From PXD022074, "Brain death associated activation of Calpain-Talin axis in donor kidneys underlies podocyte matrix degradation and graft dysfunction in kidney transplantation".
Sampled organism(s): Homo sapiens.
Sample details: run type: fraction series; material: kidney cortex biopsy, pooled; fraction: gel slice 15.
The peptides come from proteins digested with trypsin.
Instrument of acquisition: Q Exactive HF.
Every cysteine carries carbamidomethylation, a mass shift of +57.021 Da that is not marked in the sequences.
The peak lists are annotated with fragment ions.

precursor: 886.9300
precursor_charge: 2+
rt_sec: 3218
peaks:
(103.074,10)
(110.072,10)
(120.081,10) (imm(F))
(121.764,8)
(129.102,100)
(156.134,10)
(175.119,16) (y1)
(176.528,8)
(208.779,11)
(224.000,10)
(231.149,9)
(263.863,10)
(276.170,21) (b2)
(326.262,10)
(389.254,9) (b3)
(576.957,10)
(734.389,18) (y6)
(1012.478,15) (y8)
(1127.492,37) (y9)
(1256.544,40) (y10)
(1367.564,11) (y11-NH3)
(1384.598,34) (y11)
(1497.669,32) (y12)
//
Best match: FKLQEDYDMESVLR [very strong]
PTMs: none
Molecular formula: C78H121N19O26S
Theoretical neutral mass: 1771.8451 Da
Error: +0.2 ppm
Backbone bonds with an ion: 7 of 13
Protein: Serpin B9 (SERPINB9, P50453)
Taxon: Homo sapiens
Measured neutral mass: 1771.845 Da